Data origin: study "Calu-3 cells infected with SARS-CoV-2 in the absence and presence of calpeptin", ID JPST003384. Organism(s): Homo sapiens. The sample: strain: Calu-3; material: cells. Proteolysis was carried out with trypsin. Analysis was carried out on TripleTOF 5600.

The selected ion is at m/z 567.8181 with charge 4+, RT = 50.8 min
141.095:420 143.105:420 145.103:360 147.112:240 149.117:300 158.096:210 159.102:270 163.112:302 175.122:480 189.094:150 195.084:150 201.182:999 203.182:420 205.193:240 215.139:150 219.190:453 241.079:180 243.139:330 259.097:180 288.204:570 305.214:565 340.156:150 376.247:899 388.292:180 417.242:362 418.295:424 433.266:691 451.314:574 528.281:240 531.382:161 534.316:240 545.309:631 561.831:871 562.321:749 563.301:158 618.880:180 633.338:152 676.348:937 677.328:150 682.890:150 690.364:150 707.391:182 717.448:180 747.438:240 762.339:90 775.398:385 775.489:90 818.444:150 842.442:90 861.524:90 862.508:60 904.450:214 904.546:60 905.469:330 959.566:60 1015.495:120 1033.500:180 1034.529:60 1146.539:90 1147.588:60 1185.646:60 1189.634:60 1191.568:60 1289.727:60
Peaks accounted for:
175.122	y1
288.204	y2
417.242	y3
545.309	y4
676.348	y5
775.398	y6
904.450	y7
1033.500	y8
818.444	y11 2+
376.247	b1
433.266	b2
562.321	b3
633.338	b4
690.364	b5
561.831	b6 2+
682.890	b8 2+
747.438	b9 2+
528.281	y4-NH3
1015.495	y8-H2O
534.316	a3
563.301	precursor-H2O 4+
Assignment: [iTRAQ8plex]-AGEAGK[iTRAQ8plex]LEEVMQELR [99%]
Modifications: an iTRAQ 8-plex tag on the N-terminus and an iTRAQ 8-plex tag on K6
Formula: C83[13C]14H166N26[15N]2O31S
Explained intensity: 47%
Cleavages seen: 14 of 14
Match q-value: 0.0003
Taxon: Homo sapiens